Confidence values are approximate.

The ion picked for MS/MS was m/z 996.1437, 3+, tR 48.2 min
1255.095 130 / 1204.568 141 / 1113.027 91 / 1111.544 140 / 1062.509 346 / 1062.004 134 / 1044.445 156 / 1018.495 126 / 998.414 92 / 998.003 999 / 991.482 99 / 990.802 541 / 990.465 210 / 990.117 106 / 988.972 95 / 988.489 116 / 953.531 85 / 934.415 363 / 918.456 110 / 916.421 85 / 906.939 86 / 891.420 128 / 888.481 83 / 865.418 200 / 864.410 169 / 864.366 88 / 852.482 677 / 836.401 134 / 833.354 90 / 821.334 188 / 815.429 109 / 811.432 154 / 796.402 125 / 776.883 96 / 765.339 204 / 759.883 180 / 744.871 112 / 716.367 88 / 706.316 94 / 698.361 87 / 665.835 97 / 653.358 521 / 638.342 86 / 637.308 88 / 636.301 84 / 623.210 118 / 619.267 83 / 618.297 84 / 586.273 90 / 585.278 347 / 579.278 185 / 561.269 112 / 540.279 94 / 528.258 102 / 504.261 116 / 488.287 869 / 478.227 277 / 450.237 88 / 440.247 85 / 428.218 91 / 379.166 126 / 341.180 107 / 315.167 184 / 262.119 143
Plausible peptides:
1. VSGAYTGEVSAEM[Oxidation]VASTGAEYVILGHSER: very high, 99%
Elemental formula: C127H200N34O47S
Precursor error: +2.2 ppm
Intensity explained: 35%
Bonds covered: 15 of 28
Order not fixed by the main ion series: V1-A4, A11-E12, M13-A15, G18-V22, H26-R29
Peak assignments: b4 at 315.167, a5 at 450.237, b5 at 478.227, y4 at 528.258, b6-18 at 561.269, b6 at 579.278, y5 at 585.278, b7-18 at 618.297, b7 at 636.301, y12^2 at 665.835, y6 at 698.361, y13^2 at 716.367, y14^2 at 759.883, b8 at 765.339, y7 at 811.432, b9 at 864.410, y17^2 at 918.456, prec-17^3 at 990.465, prec-17^3 M+1 at 990.802, y19^2 at 1018.495, y20^2 at 1062.004, y21^2 at 1111.544, y23^2 at 1204.568, y24^2 at 1255.095

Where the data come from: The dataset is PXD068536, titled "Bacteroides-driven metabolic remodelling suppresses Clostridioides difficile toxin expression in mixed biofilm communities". The biological source of the sample is Phocaeicola dorei CL02T00C15. The sample: strain: CL02T00C15; medium: SAB+ broth. enzyme=trypsin. MS used: timsTOF Pro.